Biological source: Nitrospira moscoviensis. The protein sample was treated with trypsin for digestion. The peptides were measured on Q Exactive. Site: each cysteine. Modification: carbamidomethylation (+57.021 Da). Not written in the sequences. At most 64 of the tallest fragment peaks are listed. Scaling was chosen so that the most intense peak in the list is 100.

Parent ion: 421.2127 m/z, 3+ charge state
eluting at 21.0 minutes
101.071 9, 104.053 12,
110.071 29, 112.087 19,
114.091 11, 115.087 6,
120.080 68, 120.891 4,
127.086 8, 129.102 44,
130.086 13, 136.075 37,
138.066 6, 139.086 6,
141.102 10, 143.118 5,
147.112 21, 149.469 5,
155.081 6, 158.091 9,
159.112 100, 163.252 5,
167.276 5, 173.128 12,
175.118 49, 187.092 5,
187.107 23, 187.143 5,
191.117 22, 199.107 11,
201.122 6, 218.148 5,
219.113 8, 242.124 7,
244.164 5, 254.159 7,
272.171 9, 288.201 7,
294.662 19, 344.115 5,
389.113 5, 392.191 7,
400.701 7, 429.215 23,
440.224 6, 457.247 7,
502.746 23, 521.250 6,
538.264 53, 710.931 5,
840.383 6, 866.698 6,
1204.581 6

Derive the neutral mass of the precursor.
That works out to 1260.616 Da: (m/z − 1.00728) × 3.

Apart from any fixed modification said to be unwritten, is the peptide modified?
No modifications to list.

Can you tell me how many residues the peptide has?
Peptide length = 11 residues.

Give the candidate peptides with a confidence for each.
  SVAFGPDEQRR: 0.99

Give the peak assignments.
a(2) = 159.112, imm(F) = 120.080, y(9)^2+ = 538.264, y(1) = 175.118, y(7)^2+ = 429.215, y(8)^2+ = 502.746, b(2) = 187.107, internal AF-CO = 191.117, y(4)^2+ = 294.662, imm(R-NH3) = 112.087, y(1)-NH3 = 158.091, imm(Q) = 101.071, internal GP-CO = 127.086, internal AF = 219.113, y(6)^2+ = 400.701, y(6)-NH3^2+ = 392.191, internal GP = 155.081

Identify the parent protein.
Putative (Glutamate-ammonia-ligase) adenylyltransferase, subunit A (Modular protein) (NITMOv2_1289, A0A0K2GAU2), residues 146 to 156.

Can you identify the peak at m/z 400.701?
Assignment for m/z 400.701: y(6)^2+, i.e. the last 6 residues (PDEQRR), charge 2+.

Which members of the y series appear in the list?
y1, y4, y6, y7, y8 and y9.